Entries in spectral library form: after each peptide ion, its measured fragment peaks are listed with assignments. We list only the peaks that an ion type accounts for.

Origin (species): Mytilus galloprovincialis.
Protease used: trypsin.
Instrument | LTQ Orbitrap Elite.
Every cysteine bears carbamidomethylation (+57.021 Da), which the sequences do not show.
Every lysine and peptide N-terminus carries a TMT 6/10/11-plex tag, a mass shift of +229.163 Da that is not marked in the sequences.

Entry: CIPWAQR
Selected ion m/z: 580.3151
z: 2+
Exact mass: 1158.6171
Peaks
[101.071, 6] "imm(Q)"
[112.087, 5] "imm(R-NH3)"
[159.091, 5] "imm(W)"
[175.119, 35] "y1"
[230.170, 100] "intact tag"
[286.150, 7] "y2-NH3"
[357.188, 8] "y3-NH3"
[362.206, 24] "a1"
[390.200, 56] "b1"
[475.289, 17] "a2"
[503.285, 55] "b2"
[543.265, 6] "y4-NH3"
[560.292, 5] "y4"
[600.333, 5] "b3"
[640.319, 19] "y5-NH3"
[657.345, 30] "y5"
[770.425, 6] "y6"
[786.410, 6] "b4"
Certainty: 0.99

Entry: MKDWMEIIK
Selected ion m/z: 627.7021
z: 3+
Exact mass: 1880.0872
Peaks
[159.092, 6] "imm(W)"
[230.170, 100] "intact tag"
[333.216, 8] "a1"
[361.210, 11] "b1"
[376.276, 49] "y1"
[489.359, 35] "y2"
[575.806, 5] "b5++"
[602.442, 18] "y3"
[731.484, 21] "y4"
[833.496, 75] "b3"
[862.520, 7] "y5"
[1019.572, 17] "b4"
[1048.602, 19] "y6"
[1251.657, 7] "a6"
[1279.653, 46] "b6"
Certainty: 0.99